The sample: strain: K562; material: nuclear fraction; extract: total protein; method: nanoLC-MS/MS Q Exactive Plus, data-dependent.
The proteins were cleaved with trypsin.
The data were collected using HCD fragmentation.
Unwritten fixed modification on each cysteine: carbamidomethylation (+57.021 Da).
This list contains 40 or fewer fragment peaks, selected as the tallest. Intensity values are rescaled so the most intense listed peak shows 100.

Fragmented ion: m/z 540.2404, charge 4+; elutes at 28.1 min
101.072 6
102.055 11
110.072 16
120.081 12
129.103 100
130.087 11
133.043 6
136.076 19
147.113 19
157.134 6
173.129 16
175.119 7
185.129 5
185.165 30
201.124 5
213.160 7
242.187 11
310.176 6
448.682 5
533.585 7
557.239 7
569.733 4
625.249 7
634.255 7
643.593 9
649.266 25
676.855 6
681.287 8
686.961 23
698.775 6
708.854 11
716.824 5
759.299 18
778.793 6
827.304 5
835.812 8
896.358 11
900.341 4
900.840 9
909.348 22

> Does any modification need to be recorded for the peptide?
No, none to report.

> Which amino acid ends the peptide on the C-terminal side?
Lysine, K.

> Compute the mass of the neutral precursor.
A neutral mass of 2156.932 Da follows from (m/z − 1.00728) × 4.

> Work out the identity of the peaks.
101.072 [imm. Q], 102.055 [imm. E], 110.072 [imm. H], 120.081 [imm. F], 129.103 [y1-H2O], 130.087 [y1-NH3], 133.043 [imm. C(cam)], 136.076 [imm. Y], 147.113 [y1], 185.165 [a2], 213.160 [b2], 242.187 [internal-LK], 310.176 [y2], 448.682 [y7^2+], 557.239 [y4], 569.733 [y9^2+], 625.249 [y10-H2O^2+], 634.255 [y10^2+], 649.266 [y15^3+], 686.961 [y16^3+], 698.775 [y11^2+], 759.299 [y6], 778.793 [y12^2+], 827.304 [y13-NH3^2+], 835.812 [y13^2+], 896.358 [y7], 900.341 [y14-H2O^2+], 900.840 [y14-NH3^2+], 909.348 [y14^2+]

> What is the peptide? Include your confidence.
VLKFNCEENQHSDSCYK
P(correct): 99%

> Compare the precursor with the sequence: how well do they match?
From the calculated m/z, 540.2387, an error of +3.2 ppm follows.

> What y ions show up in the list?
y1, y2, y4, y6, y7, y9, y10, y11, y12, y13, y14, y15 and y16.

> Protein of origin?
Cytochrome c oxidase assembly factor 7 (COA7, Q96BR5), residues 57 to 73.